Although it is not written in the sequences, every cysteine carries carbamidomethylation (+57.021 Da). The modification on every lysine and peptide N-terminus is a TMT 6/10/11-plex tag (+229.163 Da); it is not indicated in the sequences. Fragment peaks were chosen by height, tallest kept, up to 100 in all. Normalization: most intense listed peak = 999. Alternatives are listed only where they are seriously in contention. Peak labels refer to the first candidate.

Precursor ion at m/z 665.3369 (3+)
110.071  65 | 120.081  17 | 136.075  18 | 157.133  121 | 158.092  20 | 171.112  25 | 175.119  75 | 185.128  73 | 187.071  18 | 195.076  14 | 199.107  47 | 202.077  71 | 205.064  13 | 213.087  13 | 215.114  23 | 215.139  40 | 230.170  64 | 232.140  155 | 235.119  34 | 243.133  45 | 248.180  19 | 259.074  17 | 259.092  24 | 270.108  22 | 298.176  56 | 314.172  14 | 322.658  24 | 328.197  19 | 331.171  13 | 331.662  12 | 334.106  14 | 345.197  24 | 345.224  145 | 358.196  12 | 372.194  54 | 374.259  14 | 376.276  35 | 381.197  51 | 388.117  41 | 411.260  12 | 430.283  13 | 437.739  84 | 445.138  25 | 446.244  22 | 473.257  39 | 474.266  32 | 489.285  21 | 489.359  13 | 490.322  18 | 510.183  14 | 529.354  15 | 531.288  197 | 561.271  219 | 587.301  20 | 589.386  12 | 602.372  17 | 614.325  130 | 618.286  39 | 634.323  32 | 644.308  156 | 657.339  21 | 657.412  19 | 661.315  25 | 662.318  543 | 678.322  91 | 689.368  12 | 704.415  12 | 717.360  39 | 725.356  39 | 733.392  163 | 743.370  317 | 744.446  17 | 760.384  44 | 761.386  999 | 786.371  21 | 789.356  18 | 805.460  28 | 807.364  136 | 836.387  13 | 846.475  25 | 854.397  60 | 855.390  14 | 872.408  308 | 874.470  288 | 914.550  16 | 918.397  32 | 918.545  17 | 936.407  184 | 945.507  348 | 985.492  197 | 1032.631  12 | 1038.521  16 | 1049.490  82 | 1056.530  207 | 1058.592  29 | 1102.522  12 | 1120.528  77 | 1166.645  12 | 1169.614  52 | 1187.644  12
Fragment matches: 175.119 y1, 232.140 y2, 345.224 y3, 474.266 y4, 531.288 y5, 678.322 y6, 807.364 y7, 936.407 y8, 1049.490 y9, 1120.528 y10, 345.197 b1, 446.244 b2, 561.271 b3, 662.318 b4, 761.386 b5, 874.470 b6, 945.507 b7, 1058.592 b8, 1187.644 b9, 158.092 y1-NH3, 215.114 y2-NH3, 328.197 y3-NH3, 614.325 y6-CH4SO, 789.356 y7-H2O, 872.408 y8-CH4SO, 918.397 y8-H2O, 985.492 y9-CH4SO, 1056.530 y10-CH4SO, 1102.522 y10-H2O, 644.308 b4-H2O, 743.370 b5-H2O, 1169.614 b9-H2O, 634.323 a4, 733.392 a5, 846.475 a6, 157.133 int. IA-CO, 171.112 int. IG, 185.128 int. IA, 187.071 int. GE, 205.064 int. M[+15.9949]G, 215.139 int. IE-CO, 243.133 int. IE, 259.092 int. EE, 314.172 int. AIE, 334.106 int. EM[+15.9949]G, 230.170 tag ion
Likeliest peptide: DTDTVIAIEEM[+15.9949]GEIGR - very strong
Modifications: oxidation on M11 | Calculated mass: 1992.9877 Da | Backbone bonds with an ion: 15 of 15

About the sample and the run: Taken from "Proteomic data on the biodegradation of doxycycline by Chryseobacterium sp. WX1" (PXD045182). This one is from Chryseobacterium sp. P567. enzyme=trypsin. Instrument used: Orbitrap Exploris 480. Fragmentation used: HCD.